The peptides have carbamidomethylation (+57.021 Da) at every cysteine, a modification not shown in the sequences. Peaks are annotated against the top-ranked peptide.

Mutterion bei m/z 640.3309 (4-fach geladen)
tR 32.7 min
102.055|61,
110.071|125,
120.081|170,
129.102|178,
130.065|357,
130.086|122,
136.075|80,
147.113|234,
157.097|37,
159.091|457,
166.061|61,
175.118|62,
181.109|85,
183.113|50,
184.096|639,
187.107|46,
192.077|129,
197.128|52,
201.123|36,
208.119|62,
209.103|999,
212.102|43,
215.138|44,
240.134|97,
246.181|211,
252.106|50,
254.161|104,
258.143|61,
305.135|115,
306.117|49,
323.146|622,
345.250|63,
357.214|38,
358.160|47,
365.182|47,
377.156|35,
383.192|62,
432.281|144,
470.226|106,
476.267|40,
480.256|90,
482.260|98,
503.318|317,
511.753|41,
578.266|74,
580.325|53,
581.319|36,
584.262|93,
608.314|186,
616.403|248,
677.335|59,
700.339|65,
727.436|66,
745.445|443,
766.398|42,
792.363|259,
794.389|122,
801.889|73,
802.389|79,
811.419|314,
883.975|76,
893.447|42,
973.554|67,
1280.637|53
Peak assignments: y1 = 147.11; y2 = 246.18; y3 = 345.25; y4 = 432.28; y5 = 503.32; y6 = 616.40; y7 = 745.45; y8 = 973.55; y9^2+ = 580.33; y14^2+ = 883.98; b2 = 209.10; b3 = 323.15; b6 = 578.27; b7 = 677.34; b8 = 792.36; b13^2+ = 700.34; y1-H2O = 129.10; y1-NH3 = 130.09; y7-H2O = 727.44; b3-H2O = 305.14; b3-NH3 = 306.12; a2 = 181.11; internal GV = 157.10; internal SV = 187.11; internal NP = 212.10; internal TGV-H2O = 240.13; internal PR = 254.16; internal TGV = 258.14; internal ASVV = 357.21; internal K[Succinyl]E = 358.16; internal PTGVD = 470.23; internal PRPE = 480.26; internal PRPEQ = 608.31; internal PRPEQW = 794.39; imm. E = 102.06; imm. H = 110.07; imm. W = 159.09
Match: AHNPTGVDPRPEQWK[Succinyl]EIASVVK
How sure: 90%
PTMs: succinylation on K15; Elemental formula: C113H176N32O36; Calculated mass: 2557.2925 Da; Mass error: +0.8 ppm; Backbone bonds with an ion: 14 of 21; Source protein: Aspartate aminotransferase, mitochondrial (Got2, P05202); Precursor neutral mass: 2557.294 Da; Termini: one end was not made by the enzyme; Order not fixed by the main ion series: A1-H2, P4-G6, P9-Q13

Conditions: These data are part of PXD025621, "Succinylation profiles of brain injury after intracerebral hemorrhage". The sample under study is from Mus musculus. The sample: strain: C57BL/6; material: brain tissue; treatment: sham (saline injection); time: 3 days after surgery; extract: succinyllysine-enriched peptides. Digested with trypsin. Precursors were fragmented using HCD; instrument: Q Exactive HF.